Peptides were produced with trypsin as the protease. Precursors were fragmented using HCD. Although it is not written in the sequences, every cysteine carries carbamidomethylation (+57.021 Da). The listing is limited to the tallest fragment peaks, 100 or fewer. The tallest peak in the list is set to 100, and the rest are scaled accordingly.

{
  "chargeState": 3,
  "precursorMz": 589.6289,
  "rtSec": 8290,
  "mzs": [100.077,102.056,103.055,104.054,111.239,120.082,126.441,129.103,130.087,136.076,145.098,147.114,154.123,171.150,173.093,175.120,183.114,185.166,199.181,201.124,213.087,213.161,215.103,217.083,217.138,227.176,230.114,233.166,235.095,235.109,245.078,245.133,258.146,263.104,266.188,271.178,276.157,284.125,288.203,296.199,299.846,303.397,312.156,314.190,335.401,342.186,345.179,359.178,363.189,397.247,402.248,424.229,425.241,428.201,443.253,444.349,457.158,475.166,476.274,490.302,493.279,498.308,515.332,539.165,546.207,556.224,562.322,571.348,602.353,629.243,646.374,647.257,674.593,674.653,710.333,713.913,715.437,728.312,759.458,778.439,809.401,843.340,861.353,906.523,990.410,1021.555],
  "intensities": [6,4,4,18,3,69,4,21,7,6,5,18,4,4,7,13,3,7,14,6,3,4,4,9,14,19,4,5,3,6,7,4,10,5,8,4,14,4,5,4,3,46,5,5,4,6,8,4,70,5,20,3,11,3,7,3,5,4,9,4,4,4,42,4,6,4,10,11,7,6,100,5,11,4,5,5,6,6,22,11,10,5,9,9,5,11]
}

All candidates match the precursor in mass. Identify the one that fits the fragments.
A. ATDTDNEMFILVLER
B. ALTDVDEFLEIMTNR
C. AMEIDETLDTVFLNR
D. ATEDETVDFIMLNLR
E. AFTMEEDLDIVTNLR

Choice D, ATEDETVDFIMLNLR.

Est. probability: 0.99
Fragment matches: 102.056 immonium E | 104.054 immonium M | 120.082 immonium F | 145.098 a2 | 173.093 b2 | 175.120 y1 | 183.114 int. TV-H2O | 201.124 int. TV | 215.103 int. VD | 217.083 int. ED-CO | 217.138 int. IM-CO | 235.109 int. DF-CO | 245.078 int. ED | 245.133 int. IM | 263.104 int. DF | 271.178 y2-NH3 | 284.125 b3-H2O | 288.203 y2 | 359.178 int. MLN | 402.248 y3 | 475.166 int. TEDE | 498.308 y4-NH3 | 515.332 y4 | 546.207 b5 | 629.243 b6-H2O | 646.374 y5 | 647.257 b6 | 728.312 b7-H2O | 759.458 y6 | 843.340 b8-H2O | 861.353 b8 | 906.523 y7 | 990.410 b9-H2O | 1021.555 y8